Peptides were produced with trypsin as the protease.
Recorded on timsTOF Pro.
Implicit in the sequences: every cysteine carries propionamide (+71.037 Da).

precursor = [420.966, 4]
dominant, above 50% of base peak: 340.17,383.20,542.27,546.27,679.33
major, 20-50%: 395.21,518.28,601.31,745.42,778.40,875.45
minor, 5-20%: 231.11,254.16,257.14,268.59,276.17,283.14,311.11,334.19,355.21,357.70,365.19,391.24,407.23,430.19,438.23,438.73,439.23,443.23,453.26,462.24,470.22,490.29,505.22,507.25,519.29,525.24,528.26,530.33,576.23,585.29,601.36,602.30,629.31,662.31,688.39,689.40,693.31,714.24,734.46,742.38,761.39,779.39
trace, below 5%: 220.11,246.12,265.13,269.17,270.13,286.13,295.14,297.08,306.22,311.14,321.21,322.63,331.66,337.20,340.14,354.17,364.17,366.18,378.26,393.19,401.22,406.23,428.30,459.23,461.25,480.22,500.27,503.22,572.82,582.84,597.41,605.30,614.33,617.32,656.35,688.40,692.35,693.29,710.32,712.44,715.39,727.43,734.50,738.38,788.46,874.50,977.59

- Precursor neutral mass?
  Taking the proton mass 1.00728 off the m/z and then multiplying by 4 gives 1679.835 Da.

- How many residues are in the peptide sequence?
  13 residues.

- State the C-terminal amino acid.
  Arginine, i.e. R.

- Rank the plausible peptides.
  {"RPEYM(ox)LPVHFYGR": 0.99}

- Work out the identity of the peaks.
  [(254.16, "b2"), (311.11, "internal YM(ox)"), (334.19, "internal PVH"), (340.17, "y5²⁺"), (355.21, "a3"), (365.19, "b3-H2O"), (366.18, "b3-NH3"), (383.20, "b3"), (395.21, "y3"), (438.23, "y7²⁺"), (505.22, "internal HFYG"), (518.28, "a4"), (525.24, "y4-NH3"), (528.26, "b4-H2O"), (542.27, "y4"), (546.27, "b4"), (629.31, "b5-CH4SO"), (662.31, "y5-NH3"), (679.33, "y5"), (693.31, "b5"), (778.40, "y6"), (875.45, "y7")]

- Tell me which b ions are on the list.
  b2, b3, b4 and b5.

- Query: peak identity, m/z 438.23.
  m/z 438.23 is y7²⁺: the last 7 residues (PVHFYGR), charge 2+.